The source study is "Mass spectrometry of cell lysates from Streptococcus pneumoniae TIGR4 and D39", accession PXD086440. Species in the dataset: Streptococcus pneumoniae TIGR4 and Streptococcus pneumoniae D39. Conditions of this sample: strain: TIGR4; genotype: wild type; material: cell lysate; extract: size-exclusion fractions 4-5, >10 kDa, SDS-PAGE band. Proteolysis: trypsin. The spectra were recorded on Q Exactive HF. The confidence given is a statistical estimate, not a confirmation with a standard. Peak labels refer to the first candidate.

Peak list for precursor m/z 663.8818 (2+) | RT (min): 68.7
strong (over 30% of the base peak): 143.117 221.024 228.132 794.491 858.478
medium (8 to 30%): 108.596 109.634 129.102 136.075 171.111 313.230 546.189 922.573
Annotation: 143.117 = a2; 171.111 = b2; 228.132 = b3; 794.491 = y7-CH4SO; 858.478 = y7
Peptide candidates:
#1 GLGIQPNM[Oxidation]LVIR - probable
Modifications: oxidation on M8; Elemental formula: C58H103N17O16S; Error: +0.1 ppm; Intensity explained: 64%; Backbone bonds with an ion: 3 of 11; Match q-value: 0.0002; From protein: CTP synthase (pyrG, Q97S93); Protein positions: 202-213; Organism: Streptococcus pneumoniae; Residues whose order the peaks leave open: G1-L2, I4-Q5, P6-R12